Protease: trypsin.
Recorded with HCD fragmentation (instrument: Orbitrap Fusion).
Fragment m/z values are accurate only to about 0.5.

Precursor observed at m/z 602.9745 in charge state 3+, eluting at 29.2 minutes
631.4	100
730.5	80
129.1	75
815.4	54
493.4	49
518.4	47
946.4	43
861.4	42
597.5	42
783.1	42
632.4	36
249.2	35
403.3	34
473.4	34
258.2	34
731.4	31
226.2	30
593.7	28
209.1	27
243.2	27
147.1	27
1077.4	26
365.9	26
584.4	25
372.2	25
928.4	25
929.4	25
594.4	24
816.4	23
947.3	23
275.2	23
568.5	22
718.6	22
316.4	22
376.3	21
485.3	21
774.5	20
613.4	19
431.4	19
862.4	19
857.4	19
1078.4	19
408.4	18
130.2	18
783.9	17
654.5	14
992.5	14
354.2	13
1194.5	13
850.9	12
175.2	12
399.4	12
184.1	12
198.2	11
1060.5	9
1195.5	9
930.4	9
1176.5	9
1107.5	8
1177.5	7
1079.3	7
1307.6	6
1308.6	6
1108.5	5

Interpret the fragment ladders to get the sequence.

A neutral mass of 1805.902 Da follows from the precursor at m/z 602.9745 with charge 3+.

y ladder from the C-terminus, baseline water + proton = 19.018:
y1 147.1: +128.1 = K/Q
y2 275.2: +128.1 = K/Q
y3 403.3: +128.1 = K/Q
y4 518.4: +115.1 = D
y5 631.4: +113.0 = L/I
y6 730.5: +99.1 = V
y7 861.4: +130.9 = M
y8 992.5: +131.1 = M
y9 1107.5: +115.0 = D
y10 1194.5: +87.0 = S
y11 1307.6: +113.1 = L/I
The whole peptide (MH+) lies 499.3 above the last y ion, matching a gap of unknown composition

b-ion ladder, read starting at the N-terminus, from a single proton (1.007):
b2 243.2: +242.2 = maybe E + L/I, or K/Q + N; order not shown
b3 372.2: +129.0 = E
b(n) 815.4: +443.2 = a gap of unknown composition
b(n) 946.4: +131.0 = M
b(n) 1077.4: +131.0 = M
b(n) 1176.5: +99.1 = V

From b 372.2, y 1307.6 and the neutral mass: 128.1 = K/Q

These steps get as far as [242.2]E(K/Q)LSDMMVLD(K/Q)(K/Q)(K/Q), leaving the gaps open. Leu and Ile weigh the same, so both are written L.

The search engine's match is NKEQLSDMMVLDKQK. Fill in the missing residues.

242.2 = NK (calculated 242.138)
Its calculated mass is 1805.902 Da, and the precursor gives 1805.902.

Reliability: 0.99
Ions assigned:
  129.1 y_1-H2O
  147.1 y_1
  226.2 b_2-NH3
  243.2 b_2
  258.2 y_2-NH3
  275.2 y_2
  316.4 y_5 2+
  354.2 b_3-H2O
  365.9 y_6 2+
  372.2 b_3
  403.3 y_3
  408.4 b_7 2+
  431.4 y_7 2+
  473.4 b_8 2+ or y_12-H2O 3+
  518.4 y_4
  613.4 b_5 or y_5-H2O
  631.4 y_5
  632.4 y_5 isotope
  654.5 y_11 2+
  718.6 y_12 2+
  730.5 y_6
  731.4 y_6 isotope
  783.1 y_13 2+
  815.4 b_7
  816.4 b_7 isotope
  861.4 y_7
  862.4 y_7 isotope
  946.4 b_8
  947.3 b_8 isotope
  992.5 y_8
  1060.5 b_9-NH3
  1077.4 b_9
  1078.4 b_9 isotope
  1107.5 y_9
  1108.5 y_9 isotope
  1176.5 b_10
  1177.5 b_10 isotope
  1194.5 y_10
  1195.5 y_10 isotope
  1307.6 y_11
  1308.6 y_11 isotope